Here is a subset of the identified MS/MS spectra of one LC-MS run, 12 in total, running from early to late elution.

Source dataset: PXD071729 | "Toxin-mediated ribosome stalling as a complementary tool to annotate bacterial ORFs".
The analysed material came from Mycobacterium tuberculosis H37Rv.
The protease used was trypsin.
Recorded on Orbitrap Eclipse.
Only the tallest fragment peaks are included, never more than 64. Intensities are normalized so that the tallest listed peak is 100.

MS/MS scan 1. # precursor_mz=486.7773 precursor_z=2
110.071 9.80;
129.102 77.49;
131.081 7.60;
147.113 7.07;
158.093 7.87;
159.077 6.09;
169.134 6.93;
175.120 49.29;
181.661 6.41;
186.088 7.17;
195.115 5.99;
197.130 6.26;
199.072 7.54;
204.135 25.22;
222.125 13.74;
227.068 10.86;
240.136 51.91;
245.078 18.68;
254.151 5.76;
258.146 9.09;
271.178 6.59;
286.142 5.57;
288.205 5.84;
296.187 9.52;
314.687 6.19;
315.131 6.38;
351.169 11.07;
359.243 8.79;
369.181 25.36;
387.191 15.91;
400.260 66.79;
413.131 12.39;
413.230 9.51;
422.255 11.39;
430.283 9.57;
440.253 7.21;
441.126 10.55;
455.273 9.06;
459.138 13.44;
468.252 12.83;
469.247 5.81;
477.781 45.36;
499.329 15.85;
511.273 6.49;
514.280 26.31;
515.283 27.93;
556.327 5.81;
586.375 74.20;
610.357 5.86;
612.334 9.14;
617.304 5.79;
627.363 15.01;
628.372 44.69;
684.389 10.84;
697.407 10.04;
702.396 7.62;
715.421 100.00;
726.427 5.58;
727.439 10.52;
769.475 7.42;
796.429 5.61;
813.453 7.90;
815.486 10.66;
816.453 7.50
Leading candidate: EKEVGAALR
Certainty: 99%
Identified fragments:
m/z 175.12: y1
m/z 288.21: y2
m/z 359.24: y3
m/z 430.28: y4
m/z 586.38: y6
m/z 715.42: y7
m/z 422.26: y8++
m/z 258.15: b2
m/z 387.19: b3
m/z 158.09: y1-NH3
m/z 271.18: y2-NH3
m/z 697.41: y7-H2O
m/z 240.14: b2-H2O
m/z 369.18: b3-H2O
m/z 468.25: b4-H2O
m/z 477.78: precursor-H2O++
m/z 286.14: internal EVG
Probably co-isolated: ASGQEVPVGK [z=2] - y1 147.11, b2 159.08, y2 204.14, y4 400.26, y5 499.33, y6 628.37, y8 813.45

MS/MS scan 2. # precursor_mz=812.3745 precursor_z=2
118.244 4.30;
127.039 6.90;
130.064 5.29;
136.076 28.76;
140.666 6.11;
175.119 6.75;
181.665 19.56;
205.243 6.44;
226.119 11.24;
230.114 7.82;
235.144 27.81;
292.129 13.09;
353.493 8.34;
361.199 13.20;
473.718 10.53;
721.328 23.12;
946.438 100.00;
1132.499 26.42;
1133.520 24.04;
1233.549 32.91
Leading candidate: VYQTGEPQSGSEWR
Certainty: 90%
Identified fragments:
m/z 175.12: y1
m/z 361.20: y2
m/z 721.33: y6
m/z 946.44: y8
m/z 473.72: y8++
m/z 1132.50: y10
m/z 1233.55: y11
m/z 235.14: a2
m/z 226.12: internal PQ
m/z 230.11: internal QT
m/z 292.13: internal YQ
m/z 136.08: immonium Y

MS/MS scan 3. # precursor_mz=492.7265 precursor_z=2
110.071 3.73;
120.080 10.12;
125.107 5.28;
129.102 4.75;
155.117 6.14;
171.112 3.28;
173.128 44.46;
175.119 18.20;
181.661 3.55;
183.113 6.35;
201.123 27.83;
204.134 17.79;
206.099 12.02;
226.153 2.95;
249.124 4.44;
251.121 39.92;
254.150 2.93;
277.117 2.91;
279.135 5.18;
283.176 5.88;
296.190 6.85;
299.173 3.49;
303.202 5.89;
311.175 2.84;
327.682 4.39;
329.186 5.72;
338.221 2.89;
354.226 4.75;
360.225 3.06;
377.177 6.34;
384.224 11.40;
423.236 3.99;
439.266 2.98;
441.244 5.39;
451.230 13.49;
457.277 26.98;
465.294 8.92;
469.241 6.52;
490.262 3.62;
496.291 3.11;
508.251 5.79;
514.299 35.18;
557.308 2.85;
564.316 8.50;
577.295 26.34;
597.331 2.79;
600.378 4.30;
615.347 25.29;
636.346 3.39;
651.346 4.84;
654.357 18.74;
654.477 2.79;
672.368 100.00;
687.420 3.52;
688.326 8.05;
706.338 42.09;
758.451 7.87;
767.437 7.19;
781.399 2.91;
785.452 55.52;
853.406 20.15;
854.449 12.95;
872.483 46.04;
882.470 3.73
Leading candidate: MFESLSDR
Certainty: 99%
Identified fragments:
m/z 175.12: y1
m/z 377.18: y3
m/z 490.26: y4
m/z 577.30: y5
m/z 706.34: y6
m/z 853.41: y7
m/z 688.33: y6-H2O
m/z 251.12: a2
m/z 120.08: immonium F
Probably co-isolated: LSLGTGPGVGK [z=2] - b2 201.12, y2 204.13, y3 303.20, y4 360.23, y5 457.28, y6 514.30, y7 615.35, y8 672.37, y9 785.45, y10 872.48

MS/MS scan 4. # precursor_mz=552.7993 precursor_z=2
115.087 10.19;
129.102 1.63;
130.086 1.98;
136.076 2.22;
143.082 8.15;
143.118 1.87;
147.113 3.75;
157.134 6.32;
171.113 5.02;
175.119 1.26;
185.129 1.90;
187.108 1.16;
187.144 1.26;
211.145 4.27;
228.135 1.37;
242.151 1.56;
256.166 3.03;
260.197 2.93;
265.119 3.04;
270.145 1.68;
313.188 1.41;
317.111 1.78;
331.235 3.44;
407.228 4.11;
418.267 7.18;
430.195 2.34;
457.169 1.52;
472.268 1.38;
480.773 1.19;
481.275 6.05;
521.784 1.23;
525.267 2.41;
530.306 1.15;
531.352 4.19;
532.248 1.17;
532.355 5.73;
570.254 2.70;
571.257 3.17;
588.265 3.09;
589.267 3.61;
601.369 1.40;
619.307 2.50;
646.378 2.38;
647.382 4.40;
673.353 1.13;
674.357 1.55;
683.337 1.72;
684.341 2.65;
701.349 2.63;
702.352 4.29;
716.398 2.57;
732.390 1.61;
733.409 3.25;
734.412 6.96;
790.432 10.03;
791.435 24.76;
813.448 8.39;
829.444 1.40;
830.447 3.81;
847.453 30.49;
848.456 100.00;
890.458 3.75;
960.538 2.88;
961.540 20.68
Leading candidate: LTSALTIDDR
Certainty: 90%
Identified fragments:
m/z 175.12: y1
m/z 619.31: y5
m/z 732.39: y6
m/z 890.46: y8
m/z 187.14: a2
Probably co-isolated: AALGGSDISAIK [z=2] - b2 143.08, y1 147.11, b3 256.17, y2 260.20, b4 313.19, y3 331.24, y4 418.27, y5 531.35, y6 646.38, y7 733.41, y8 790.43, y9 847.45, y10 960.54

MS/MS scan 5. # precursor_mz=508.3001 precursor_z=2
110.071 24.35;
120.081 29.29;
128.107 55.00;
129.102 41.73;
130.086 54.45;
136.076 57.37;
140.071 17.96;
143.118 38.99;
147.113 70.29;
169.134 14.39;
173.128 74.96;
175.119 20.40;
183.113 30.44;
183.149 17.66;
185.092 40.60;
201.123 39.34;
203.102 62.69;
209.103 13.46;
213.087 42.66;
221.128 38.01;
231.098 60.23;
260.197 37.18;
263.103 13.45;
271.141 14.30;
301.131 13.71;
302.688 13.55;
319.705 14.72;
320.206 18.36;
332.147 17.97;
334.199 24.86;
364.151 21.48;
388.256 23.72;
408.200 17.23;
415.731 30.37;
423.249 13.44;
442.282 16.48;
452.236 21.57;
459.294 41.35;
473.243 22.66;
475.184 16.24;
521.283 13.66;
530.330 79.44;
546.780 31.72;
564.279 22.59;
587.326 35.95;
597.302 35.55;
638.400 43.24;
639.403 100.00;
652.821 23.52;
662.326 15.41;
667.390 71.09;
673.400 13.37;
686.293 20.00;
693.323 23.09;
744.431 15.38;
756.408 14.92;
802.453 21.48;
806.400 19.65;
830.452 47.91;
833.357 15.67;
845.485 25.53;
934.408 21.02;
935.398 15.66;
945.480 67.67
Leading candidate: GLTAHYLLK
Certainty: 99%
Identified fragments:
m/z 147.11: y1
m/z 260.20: y2
m/z 673.40: y5
m/z 744.43: y6
m/z 845.49: y7
m/z 423.25: y7++
m/z 756.41: b7
m/z 129.10: y1-H2O
m/z 130.09: y1-NH3
m/z 143.12: a2
m/z 110.07: immonium H
m/z 136.08: immonium Y
Probably co-isolated: VTETFDYHAAGAIK [z=3] - b2 201.12, y4 388.26, y5 459.29, y6 530.33, y7 667.39, y8 830.45, y9 945.48

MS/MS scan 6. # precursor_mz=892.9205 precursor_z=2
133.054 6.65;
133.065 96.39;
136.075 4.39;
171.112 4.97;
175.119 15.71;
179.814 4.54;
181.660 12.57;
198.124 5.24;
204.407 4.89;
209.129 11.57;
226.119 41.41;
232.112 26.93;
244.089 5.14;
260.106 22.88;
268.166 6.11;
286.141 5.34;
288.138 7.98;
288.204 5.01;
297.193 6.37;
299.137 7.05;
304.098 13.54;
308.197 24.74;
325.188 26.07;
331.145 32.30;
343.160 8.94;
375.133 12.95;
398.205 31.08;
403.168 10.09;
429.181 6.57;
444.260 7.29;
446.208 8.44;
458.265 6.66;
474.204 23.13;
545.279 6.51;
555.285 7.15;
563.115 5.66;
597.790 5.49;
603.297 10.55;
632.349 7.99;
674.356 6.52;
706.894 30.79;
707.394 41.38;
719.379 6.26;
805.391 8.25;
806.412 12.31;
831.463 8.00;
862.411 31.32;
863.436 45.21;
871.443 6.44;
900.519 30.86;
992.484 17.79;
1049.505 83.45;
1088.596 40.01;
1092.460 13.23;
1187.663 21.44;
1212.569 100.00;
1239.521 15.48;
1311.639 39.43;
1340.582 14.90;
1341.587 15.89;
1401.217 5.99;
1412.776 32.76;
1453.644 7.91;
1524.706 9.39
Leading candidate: VADGMVYGEGSSGMGVLR
Certainty: 99%
Identified fragments:
m/z 175.12: y1
m/z 288.20: y2
m/z 632.35: y6
m/z 719.38: y7
m/z 806.41: y8
m/z 863.44: y9
m/z 992.48: y10
m/z 1049.51: y11
m/z 1212.57: y12
m/z 1311.64: y13
m/z 171.11: b2
m/z 286.14: b3
m/z 343.16: b4
m/z 474.20: b5
m/z 597.79: y12-H2O++
m/z 446.21: a5
m/z 288.14: internal GMV
m/z 304.10: internal DGM
m/z 375.13: internal ADGM
m/z 403.17: internal DGMV
m/z 136.08: immonium Y
Probably co-isolated: C[+57.0215]VALTFDDGPGPYTDR [z=2] - b2 260.11, b3 331.15, b5 545.28, y8 862.41, y10 1092.46, y11 1239.52, y12 1340.58, y14 1524.71

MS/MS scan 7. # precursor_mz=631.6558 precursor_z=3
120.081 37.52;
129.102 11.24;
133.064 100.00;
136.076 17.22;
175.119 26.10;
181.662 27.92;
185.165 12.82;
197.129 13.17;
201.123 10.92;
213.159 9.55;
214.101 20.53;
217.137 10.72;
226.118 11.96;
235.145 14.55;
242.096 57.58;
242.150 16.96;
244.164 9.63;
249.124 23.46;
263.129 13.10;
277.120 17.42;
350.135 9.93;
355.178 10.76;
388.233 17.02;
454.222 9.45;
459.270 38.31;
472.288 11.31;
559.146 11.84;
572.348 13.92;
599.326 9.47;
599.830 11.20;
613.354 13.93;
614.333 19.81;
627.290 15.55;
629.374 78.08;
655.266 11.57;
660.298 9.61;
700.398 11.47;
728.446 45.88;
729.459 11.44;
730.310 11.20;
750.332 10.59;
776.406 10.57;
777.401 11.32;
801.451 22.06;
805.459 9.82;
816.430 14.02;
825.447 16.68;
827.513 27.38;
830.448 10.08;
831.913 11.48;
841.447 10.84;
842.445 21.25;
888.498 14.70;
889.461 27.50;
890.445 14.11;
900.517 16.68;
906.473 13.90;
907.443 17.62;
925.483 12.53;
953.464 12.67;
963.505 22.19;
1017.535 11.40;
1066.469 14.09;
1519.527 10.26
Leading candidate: FEAGTPM[+15.9949]TSQVVGLAAAAR
Certainty: 90%
Identified fragments:
m/z 175.12: y1
m/z 388.23: y4
m/z 459.27: y5
m/z 572.35: y6
m/z 629.37: y7
m/z 728.45: y8
m/z 827.51: y9
m/z 277.12: b2
m/z 1066.47: b10
m/z 249.12: a2
m/z 242.15: internal GLA
m/z 120.08: immonium F
Probably co-isolated: FSDLTLDPVTR [z=2] - b3 350.14, y4 472.29, y6 700.40, y7 801.45

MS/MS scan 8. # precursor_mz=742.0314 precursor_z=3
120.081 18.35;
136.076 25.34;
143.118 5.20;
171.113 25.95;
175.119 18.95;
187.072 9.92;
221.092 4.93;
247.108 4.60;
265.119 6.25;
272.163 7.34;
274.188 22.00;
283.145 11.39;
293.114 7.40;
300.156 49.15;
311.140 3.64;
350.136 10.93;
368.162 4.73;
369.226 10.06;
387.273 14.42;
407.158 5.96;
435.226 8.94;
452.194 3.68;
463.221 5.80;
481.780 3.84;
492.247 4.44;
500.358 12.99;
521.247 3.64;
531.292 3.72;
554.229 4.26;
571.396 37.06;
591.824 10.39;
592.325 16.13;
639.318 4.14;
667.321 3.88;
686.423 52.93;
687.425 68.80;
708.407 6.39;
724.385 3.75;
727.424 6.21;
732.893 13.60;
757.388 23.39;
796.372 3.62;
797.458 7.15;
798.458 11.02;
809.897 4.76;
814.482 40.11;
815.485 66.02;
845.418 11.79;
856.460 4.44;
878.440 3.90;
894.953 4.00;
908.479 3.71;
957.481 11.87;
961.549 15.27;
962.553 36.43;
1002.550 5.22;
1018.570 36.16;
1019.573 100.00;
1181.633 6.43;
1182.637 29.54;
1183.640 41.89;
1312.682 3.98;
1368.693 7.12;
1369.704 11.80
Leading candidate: YFADDALSEDKLVPEGIEGR
Certainty: 90%
Identified fragments:
m/z 175.12: y1
m/z 531.29: y5
m/z 757.39: y7
m/z 856.46: y8
m/z 957.48: y18++
m/z 311.14: b2
m/z 283.15: a2
m/z 120.08: immonium F
m/z 136.08: immonium Y

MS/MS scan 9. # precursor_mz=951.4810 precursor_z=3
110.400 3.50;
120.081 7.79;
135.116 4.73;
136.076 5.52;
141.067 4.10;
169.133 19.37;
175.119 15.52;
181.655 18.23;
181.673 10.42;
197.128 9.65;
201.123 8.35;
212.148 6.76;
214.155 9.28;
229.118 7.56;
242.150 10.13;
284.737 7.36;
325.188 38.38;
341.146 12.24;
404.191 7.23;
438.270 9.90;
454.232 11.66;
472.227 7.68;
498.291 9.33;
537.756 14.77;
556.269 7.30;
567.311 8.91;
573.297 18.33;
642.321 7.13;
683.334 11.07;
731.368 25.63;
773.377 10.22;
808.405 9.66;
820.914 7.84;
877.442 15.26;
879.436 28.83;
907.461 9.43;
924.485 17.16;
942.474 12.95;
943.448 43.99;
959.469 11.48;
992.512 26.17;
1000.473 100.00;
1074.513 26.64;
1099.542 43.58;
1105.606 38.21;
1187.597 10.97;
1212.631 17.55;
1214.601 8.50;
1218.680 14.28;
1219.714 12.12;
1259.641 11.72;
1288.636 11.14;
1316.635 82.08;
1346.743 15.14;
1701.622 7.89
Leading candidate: RPSGMLMSVDLEPVQLVGPDGTPTAER
Certainty: 90%
Identified fragments:
m/z 175.12: y1
m/z 573.30: y5
m/z 731.37: y7
m/z 943.45: y9
m/z 472.23: y9++
m/z 1000.47: y10
m/z 1099.54: y11
m/z 1212.63: y12
m/z 773.38: b7
m/z 959.47: b9
m/z 1074.51: b10
m/z 537.76: b10++
m/z 1187.60: b11
m/z 1316.64: b12
m/z 820.91: b15++
m/z 877.44: b16++
m/z 556.27: y5-NH3
m/z 1288.64: a12
m/z 169.13: internal PV-CO
m/z 197.13: internal PV
m/z 201.12: internal DL-CO
m/z 214.16: internal QL-CO
m/z 229.12: internal DL
m/z 242.15: internal QL
m/z 325.19: internal PVQ
m/z 438.27: internal PVQL
m/z 454.23: internal EPVQ
Probably co-isolated: AASPVEQIIIAQEFTAGR [z=2] - b7 683.33, y8 879.44, y9 992.51, y10 1105.61, y11 1218.68, y12 1346.74

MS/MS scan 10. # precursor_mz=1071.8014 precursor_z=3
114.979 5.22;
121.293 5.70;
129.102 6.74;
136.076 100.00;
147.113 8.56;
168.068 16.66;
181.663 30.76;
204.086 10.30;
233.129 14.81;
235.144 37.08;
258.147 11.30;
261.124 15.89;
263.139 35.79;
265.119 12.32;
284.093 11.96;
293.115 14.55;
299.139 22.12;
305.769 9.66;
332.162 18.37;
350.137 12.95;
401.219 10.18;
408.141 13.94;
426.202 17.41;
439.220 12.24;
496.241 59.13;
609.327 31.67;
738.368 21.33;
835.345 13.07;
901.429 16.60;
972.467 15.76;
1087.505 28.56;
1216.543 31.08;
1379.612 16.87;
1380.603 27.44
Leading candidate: VYYPAPYMTNDNLEYYEDAYEIGYEK
Certainty: 90%
Identified fragments:
m/z 147.11: y1
m/z 439.22: y3
m/z 496.24: y4
m/z 609.33: y5
m/z 738.37: y6
m/z 901.43: y7
m/z 972.47: y8
m/z 1087.51: y9
m/z 1216.54: y10
m/z 1379.61: y11
m/z 263.14: b2
m/z 426.20: b3
m/z 129.10: y1-H2O
m/z 258.15: y2-H2O
m/z 235.14: a2
m/z 233.13: internal YP-CO
m/z 261.12: internal YP
m/z 265.12: internal EY-CO
m/z 293.12: internal EY
m/z 332.16: internal YPA
m/z 350.14: internal DAY
m/z 408.14: internal YED
m/z 136.08: immonium Y

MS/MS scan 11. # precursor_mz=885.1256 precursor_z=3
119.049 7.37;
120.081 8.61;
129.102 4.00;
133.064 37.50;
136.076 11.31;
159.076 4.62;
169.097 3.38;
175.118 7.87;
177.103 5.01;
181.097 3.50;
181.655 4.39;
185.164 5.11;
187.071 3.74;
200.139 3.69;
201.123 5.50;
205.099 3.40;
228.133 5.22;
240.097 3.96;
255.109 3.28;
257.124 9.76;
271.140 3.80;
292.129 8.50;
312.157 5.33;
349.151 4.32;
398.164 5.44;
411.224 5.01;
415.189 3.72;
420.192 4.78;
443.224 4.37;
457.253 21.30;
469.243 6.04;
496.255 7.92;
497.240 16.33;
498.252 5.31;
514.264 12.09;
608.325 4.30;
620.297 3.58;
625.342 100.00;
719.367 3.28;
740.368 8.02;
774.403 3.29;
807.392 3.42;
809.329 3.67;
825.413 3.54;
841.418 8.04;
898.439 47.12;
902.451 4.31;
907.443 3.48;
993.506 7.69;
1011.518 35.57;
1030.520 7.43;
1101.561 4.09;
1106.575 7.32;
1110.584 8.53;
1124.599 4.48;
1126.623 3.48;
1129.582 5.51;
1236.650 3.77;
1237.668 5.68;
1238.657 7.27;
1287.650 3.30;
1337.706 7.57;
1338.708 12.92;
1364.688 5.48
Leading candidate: VGNTAAPDVVSLYQQVIGTDPAPANR
Certainty: 99%
Identified fragments:
m/z 175.12: y1
m/z 457.25: y4
m/z 625.34: y6
m/z 740.37: y7
m/z 841.42: y8
m/z 898.44: y9
m/z 1110.58: y11
m/z 1238.66: y12
m/z 271.14: b3
m/z 443.22: b5
m/z 514.26: b6
m/z 825.41: b9
m/z 1011.52: b11
m/z 1124.60: b12
m/z 1287.65: b13
m/z 608.33: y6-NH3
m/z 496.26: b6-H2O
m/z 497.24: b6-NH3
m/z 807.39: b9-H2O
m/z 907.44: b10-NH3
m/z 993.51: b11-H2O
m/z 1106.58: b12-H2O
m/z 129.10: a2
m/z 159.08: internal GT
m/z 169.10: internal AP
m/z 200.14: internal QV-CO
m/z 201.12: internal SL
m/z 228.13: internal QV
m/z 257.12: internal QQ
m/z 292.13: internal YQ
m/z 312.16: internal PDV
m/z 411.22: internal PDVV
m/z 420.19: internal YQQ
m/z 136.08: immonium Y

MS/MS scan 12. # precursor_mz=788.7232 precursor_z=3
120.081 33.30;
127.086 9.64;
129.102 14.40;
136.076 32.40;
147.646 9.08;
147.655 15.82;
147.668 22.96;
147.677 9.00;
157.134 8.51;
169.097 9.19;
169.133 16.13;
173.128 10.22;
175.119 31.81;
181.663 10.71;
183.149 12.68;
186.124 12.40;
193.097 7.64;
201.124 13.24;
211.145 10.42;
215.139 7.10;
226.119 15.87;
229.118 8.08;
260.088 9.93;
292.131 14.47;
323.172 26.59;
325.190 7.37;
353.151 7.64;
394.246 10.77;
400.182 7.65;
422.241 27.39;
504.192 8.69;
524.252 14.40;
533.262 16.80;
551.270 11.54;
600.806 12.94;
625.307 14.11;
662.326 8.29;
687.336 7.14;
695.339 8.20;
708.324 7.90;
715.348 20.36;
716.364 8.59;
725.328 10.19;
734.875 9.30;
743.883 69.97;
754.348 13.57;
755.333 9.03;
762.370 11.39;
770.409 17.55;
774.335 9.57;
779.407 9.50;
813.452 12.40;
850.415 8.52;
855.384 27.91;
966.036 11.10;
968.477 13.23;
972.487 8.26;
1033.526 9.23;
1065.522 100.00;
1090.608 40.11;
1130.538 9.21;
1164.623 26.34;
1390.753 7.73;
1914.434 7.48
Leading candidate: GYAYFLYPPQVPLTETAYDR
Certainty: 90%
Identified fragments:
m/z 175.12: y1
m/z 524.25: y4
m/z 754.35: y6
m/z 855.38: y7
m/z 968.48: y8
m/z 1065.52: y9
m/z 533.26: y9++
m/z 743.88: y13++
m/z 292.13: b3
m/z 715.35: b6
m/z 734.88: y13-H2O++
m/z 193.10: a2
m/z 323.17: internal PPQ
m/z 325.19: internal PQV
m/z 422.24: internal PPQV
m/z 120.08: immonium F
m/z 136.08: immonium Y